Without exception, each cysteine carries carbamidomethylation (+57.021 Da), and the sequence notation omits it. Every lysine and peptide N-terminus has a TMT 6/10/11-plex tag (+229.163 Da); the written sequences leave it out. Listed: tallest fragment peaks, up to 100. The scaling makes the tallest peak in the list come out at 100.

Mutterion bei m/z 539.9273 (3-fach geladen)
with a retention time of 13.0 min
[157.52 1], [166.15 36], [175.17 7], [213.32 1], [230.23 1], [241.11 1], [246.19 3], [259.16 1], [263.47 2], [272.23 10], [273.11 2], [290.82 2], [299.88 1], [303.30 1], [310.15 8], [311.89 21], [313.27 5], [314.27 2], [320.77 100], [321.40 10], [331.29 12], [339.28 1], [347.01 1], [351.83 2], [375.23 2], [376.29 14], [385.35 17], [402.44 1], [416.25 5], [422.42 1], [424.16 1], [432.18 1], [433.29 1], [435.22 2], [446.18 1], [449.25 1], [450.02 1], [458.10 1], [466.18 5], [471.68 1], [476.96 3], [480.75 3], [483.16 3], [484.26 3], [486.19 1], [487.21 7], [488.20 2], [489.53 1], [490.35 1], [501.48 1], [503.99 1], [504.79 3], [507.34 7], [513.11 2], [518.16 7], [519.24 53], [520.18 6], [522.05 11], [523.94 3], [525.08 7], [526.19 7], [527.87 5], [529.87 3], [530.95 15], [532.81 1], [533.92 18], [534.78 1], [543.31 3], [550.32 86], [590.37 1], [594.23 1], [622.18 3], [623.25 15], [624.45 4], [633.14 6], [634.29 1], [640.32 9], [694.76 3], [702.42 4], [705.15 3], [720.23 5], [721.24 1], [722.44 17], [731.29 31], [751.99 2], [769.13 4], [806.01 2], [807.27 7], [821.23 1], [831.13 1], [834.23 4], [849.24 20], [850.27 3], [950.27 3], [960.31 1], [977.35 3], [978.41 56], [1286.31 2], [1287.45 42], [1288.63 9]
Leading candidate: SSDGGSEEPPDRR [99%]
Modified residues: only the fixed ones
Elemental formula: C61[13C]4H105N20[15N]O27
Precursor error: +0.5 ppm
Matched intensity: 70%
Bond coverage: 9 of 12
From protein: Protein TANC2 (Tanc2, A2A690)
Order taken from the database: S1-D3, P10-D11
Fragment matches: y2^2 (166.15), y1 (175.17), y4^2 (272.23), y2-18 (313.27), y5^2 (320.77), y2 (331.29), a2 or y6-18^2 (376.29), y6^2 (385.35), b7-18^2 (416.25), b8-18^2 (480.75), b3 (519.24), b3 isotope (520.18), y9^2 (522.05), precursor-18^3 (533.92), y4 (543.31), y10^2 (550.32), y5-17 (623.25), y5-17 isotope (624.45), b5 (633.14), b5 isotope (634.29), y5 (640.32), b6 (720.23), b6 isotope (721.24), b12^2 (722.44), b7 (849.24), b7 isotope (850.27), b8 (978.41), b11 (1287.45), b11 isotope (1288.63)

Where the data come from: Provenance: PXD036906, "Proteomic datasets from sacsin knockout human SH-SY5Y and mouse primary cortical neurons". Sample source (organism): Mus musculus. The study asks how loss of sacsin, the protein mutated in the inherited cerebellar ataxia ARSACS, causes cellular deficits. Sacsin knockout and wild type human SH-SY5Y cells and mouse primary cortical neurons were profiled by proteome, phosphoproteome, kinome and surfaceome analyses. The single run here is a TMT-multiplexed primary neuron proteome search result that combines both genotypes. Proteolytic enzyme: trypsin. Fragmentation technique: CID. Fragments were measured at unit resolution, so match them within 0.5 m/z.